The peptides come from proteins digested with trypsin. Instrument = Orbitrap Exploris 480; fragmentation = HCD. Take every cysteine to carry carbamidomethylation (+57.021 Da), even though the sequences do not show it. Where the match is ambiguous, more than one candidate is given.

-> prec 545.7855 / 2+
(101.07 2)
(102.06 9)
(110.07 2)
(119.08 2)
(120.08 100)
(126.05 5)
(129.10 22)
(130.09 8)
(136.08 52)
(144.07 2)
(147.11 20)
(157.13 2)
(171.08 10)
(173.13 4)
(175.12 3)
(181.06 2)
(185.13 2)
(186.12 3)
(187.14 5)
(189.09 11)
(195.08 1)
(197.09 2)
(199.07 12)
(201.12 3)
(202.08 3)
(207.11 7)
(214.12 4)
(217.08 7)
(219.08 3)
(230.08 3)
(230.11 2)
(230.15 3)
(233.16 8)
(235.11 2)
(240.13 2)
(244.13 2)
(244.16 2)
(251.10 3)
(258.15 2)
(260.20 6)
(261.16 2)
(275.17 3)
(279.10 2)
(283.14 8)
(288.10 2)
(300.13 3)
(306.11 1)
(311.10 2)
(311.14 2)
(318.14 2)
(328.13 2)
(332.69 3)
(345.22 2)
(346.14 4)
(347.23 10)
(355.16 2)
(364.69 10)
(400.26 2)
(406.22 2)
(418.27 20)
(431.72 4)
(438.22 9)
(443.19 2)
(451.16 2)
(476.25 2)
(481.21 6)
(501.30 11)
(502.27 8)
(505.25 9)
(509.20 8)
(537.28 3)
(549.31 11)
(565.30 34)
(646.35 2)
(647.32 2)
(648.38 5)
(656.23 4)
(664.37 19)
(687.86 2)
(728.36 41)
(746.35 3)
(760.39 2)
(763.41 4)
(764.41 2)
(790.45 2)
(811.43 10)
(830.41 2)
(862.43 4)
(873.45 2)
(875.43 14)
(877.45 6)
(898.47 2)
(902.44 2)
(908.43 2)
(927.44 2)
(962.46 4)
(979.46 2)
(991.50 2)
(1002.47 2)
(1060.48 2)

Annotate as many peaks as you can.
120.08 imm(F); 549.31 y5+; 877.45 y8+; 648.38 y6+; 214.12 b2+; 763.41 y7+; 186.12 a2+; 537.28 p-NH3++; 175.12 y1+; 746.35 b7+; 991.50 y9+; 197.09 b2-NH3+; 443.19 b4+; 345.22 y3+

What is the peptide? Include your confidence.
VNNDVGFLGR, 0.99
Further peaks fit a co-eluting peptide: ESFYM[+15.9949]ASLK [z=2] - 147.11 y1+; 217.08 b2+; 260.20 y2+; 347.23 y3+; 418.27 y4+; 565.30 y5+; 728.36 y6+; 875.43 y7+; 962.46 y8+